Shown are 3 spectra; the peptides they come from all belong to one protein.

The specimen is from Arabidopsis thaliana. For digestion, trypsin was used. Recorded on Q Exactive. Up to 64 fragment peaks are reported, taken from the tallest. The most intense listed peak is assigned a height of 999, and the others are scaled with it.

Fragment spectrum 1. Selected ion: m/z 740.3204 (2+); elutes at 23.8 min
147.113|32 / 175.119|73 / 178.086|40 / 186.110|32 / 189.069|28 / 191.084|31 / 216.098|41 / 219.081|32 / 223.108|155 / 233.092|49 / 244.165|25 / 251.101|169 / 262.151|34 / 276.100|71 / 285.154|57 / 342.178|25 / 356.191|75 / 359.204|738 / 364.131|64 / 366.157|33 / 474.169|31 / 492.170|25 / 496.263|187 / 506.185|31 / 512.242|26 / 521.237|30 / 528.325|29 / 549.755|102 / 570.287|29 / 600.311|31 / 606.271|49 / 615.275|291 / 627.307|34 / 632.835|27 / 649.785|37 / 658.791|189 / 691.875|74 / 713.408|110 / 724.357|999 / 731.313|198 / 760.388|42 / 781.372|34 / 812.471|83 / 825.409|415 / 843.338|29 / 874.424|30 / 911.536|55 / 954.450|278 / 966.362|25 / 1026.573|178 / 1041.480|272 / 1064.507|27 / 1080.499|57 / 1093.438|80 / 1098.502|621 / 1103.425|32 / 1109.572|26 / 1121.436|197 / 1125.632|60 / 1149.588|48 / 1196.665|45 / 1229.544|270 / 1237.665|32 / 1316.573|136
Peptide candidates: {"YSMGSETPMHPSR": "99%"}
Peak assignments: y1 (175.119), y2 (262.151), y3 (359.204), y4 (496.263), y5 (627.307), y6 (724.357), y7 (825.409), y8 (954.450), y9 (1041.480), y10 (1098.502), y10 2+ (549.755), y11 (1229.544), y11 2+ (615.275), y12 (1316.573), y12 2+ (658.791), b2 (251.101), b10 (1121.436), y3-NH3 (342.178), y9-H2O 2+ (512.242), y10-H2O (1080.499), y11-H2O 2+ (606.271), y12-H2O 2+ (649.785), b2-H2O (233.092), b3-H2O (364.131), b10-H2O (1103.425), a2 (223.108), prec-H2O 2+ (731.313), internal MG (189.069), internal SM-CO (191.084), internal SM (219.081), internal SMG (276.100), internal PMH (366.157)

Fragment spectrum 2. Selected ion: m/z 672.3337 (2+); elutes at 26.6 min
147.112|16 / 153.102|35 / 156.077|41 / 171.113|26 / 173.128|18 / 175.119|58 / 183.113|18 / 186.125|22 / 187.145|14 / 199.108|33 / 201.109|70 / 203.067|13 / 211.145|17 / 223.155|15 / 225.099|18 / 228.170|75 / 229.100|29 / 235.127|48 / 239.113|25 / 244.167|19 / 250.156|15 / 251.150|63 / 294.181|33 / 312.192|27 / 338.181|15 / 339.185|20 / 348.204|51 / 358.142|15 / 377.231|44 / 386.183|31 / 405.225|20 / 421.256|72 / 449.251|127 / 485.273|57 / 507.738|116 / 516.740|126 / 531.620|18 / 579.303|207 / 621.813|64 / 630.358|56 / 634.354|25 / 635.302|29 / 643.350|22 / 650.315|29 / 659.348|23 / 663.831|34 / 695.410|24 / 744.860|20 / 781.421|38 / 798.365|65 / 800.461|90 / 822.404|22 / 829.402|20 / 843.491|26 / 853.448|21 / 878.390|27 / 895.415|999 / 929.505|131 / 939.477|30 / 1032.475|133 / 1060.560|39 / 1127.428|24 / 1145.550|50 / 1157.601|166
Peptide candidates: {"TPLHPYMTPMR": "99%"}
Peak assignments: y1 (175.119), y5 (635.302), y6 (798.365), y7 (895.415), y8 (1032.475), y8 2+ (516.740), y9 (1145.550), y10 2+ (621.813), b2 (199.108), b3 (312.192), b4 (449.251), y3-NH3 (386.183), y7-NH3 (878.390), y8-H2O 2+ (507.738), b3-H2O (294.181), b7-H2O (822.404), a2 (171.113), a4 (421.256), internal PL (211.145), internal LH-CO (223.155), internal PM (229.100), internal LH (251.150), internal PLH (348.204)
Likely also present: GKPMEGIVEQVR (2+), giving b2 (186.125), y5 (630.358), y7 (800.461), y8 (929.505), y10 (1157.601)

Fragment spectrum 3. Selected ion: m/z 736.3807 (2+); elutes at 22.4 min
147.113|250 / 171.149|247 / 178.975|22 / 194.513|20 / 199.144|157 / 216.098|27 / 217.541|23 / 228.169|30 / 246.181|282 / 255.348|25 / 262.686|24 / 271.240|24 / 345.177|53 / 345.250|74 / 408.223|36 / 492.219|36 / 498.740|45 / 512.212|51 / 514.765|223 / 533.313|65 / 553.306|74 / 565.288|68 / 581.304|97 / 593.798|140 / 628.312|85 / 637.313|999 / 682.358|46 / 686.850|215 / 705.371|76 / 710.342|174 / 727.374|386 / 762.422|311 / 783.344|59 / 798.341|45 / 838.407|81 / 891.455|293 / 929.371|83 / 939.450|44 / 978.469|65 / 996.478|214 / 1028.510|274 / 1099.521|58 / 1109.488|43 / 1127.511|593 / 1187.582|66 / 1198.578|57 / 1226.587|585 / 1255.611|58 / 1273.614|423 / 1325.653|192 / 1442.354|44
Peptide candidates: {"VVSGTHEGATGMVVK": "99%"}
Peak assignments: y1 (147.113), y2 (246.181), y3 (345.250), y5 (533.313), y8 (762.422), y9 (891.455), y10 (1028.510), y10 2+ (514.765), y11 2+ (565.288), y12 2+ (593.798), y13 (1273.614), y13 2+ (637.313), y14 2+ (686.850), b2 (199.144), b6 (581.304), b7 (710.342), b9 (838.407), b10 (939.450), b11 (996.478), b11 2+ (498.740), b12 (1127.511), b13 (1226.587), b14 (1325.653), y2-H2O (228.169), y13-H2O (1255.611), y13-H2O 2+ (628.312), b11-H2O (978.469), a2 (171.149), a6 (553.306), a12 (1099.521), prec-H2O 2+ (727.374), internal VSGT (345.177)

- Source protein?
  Putative transcription elongation factor SPT5 homolog 1 (At4g08350, Q9STN3).

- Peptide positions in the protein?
  VVSGTHEGATGMVVK (486-500), YSMGSETPMHPSR (772-784), TPLHPYMTPMR (785-795).

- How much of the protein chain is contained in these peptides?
  Covered residues: 39/1041 (4%).